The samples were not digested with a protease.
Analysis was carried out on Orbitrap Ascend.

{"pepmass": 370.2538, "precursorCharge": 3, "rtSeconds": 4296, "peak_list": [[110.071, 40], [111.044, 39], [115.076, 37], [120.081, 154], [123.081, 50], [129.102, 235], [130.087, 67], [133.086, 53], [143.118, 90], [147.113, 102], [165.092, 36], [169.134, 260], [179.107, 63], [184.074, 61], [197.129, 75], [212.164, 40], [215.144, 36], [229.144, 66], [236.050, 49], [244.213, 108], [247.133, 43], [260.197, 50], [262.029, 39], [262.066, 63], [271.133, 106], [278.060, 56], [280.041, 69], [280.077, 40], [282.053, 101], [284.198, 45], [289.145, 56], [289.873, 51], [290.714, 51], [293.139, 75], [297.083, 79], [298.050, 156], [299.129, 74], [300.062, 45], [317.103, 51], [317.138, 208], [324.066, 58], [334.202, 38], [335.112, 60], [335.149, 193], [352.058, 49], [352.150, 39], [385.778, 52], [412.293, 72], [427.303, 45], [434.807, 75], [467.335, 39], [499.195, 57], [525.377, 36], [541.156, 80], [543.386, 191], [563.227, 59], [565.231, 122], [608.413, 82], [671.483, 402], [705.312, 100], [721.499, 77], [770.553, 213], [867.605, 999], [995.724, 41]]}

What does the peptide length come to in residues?
Residues: 11.

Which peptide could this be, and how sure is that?
#1 AGLPVKGIILK, probability 0.99

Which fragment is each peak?
y(8) 867.605 | y(6) 671.483 | y(1)-H2O 129.102 | y(7) 770.553 | y(5) 543.386 | y(1) 147.113 | PVKGII internal 608.413 | KGII internal 412.293 | y(1)-NH3 130.087 | y(7)(2+) 385.778 | y(8)(3+) 289.873 | y(2) 260.197 | GII internal 284.198